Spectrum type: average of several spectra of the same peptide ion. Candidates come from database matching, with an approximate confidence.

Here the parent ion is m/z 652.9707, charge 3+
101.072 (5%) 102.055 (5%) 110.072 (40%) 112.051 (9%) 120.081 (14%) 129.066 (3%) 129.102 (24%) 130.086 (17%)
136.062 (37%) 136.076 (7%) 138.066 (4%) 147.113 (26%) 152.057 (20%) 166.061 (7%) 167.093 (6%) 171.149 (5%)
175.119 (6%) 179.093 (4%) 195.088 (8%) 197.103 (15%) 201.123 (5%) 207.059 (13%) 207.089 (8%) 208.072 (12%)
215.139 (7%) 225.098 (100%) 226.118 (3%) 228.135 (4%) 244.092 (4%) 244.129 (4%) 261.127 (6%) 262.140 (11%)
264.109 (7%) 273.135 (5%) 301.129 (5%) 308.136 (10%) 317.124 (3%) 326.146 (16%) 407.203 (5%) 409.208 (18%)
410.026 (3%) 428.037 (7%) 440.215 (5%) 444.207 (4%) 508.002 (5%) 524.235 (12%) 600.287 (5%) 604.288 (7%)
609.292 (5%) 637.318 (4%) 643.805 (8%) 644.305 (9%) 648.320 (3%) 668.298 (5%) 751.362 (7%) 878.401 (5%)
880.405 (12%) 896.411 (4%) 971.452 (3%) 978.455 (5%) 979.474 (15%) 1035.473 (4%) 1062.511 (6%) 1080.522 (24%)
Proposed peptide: NN(deam)LYFSHTVENIDFDK [65%]; else N(deam)NLYFSHTVENIDFDK [30%]
Identified fragments (top candidate): 102.055 (Imm-E), 110.072 (Imm-H), 120.081 (Imm-F), 129.102 (y1-H2O+), 130.086 (y1-NH3+), 136.076 (Imm-Y), 147.113 (y1+), 244.129 (y2-H2O+), 262.140 (y2+), 308.136 (int(SHT-H2O)), 326.146 (int(SHT)), 409.208 (y3+), 444.207 (int(TVEN)), 524.235 (y4+), 600.287 (y10-H2O++), 609.292 (y10++), 637.318 (y5+), 643.805 (y11-H2O++), 644.305 (y11-H2O++ M+1), 751.362 (y6+), 880.405 (y7+), 979.474 (y8+), 1062.511 (y9-H2O+), 1080.522 (y9+)

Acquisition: Sample source (organism): Escherichia coli. Frag. method: HCD.